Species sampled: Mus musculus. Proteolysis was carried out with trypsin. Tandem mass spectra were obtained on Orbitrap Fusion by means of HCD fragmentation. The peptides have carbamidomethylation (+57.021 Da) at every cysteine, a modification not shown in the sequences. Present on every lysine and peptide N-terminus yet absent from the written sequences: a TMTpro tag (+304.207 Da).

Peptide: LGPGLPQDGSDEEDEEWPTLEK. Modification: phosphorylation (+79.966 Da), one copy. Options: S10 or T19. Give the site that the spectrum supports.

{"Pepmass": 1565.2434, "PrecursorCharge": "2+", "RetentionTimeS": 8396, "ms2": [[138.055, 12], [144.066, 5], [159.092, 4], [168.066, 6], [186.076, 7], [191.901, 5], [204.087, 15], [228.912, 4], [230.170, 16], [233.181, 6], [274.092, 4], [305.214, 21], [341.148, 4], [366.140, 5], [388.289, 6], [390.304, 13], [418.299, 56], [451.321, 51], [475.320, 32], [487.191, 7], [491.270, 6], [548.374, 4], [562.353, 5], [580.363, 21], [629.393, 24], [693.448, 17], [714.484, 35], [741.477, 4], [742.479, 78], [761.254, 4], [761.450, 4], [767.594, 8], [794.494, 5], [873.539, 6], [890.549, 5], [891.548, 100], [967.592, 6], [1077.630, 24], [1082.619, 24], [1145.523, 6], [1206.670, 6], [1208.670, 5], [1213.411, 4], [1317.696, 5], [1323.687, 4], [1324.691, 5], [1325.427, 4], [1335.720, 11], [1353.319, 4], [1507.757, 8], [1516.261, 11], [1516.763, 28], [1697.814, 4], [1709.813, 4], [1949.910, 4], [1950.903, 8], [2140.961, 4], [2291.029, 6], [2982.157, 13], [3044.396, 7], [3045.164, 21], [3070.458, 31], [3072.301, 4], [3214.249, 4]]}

Looking at y5 at 891.548, y6 at 1077.630 and y8 at 1335.720, the match is with S10, not with T19. Site assignment: S10 (LGPGLPQDGS(+79.97)DEEDEEWPTLEK).

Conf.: 0.99
Marked peaks: imm W 159.092, whole tag 305.214, int(PQD) 341.148, a1 390.304, b1 418.299, y1 451.321, b2 475.320, y2-H2O 562.353, y2 580.363, b4 629.393, y3 693.448, a5 714.484, b5 742.479, y4 794.494, y5-H2O 873.539, y5 891.548, b7 967.592, y6 1077.630, b8 1082.619, y17-H3PO4(2+) 1145.523, y7 1206.670, b10-H3PO4 1208.670, y8-H2O 1317.696, b11-H3PO4 1323.687, b11-H3PO4 13C 1324.691, y8 1335.720, precursor-H3PO4(2+) 1516.261, precursor-H3PO4(2+) 13C 1516.763, y14-H3PO4 1949.910, y14-H3PO4 13C 1950.903, b17-H3PO4 2140.961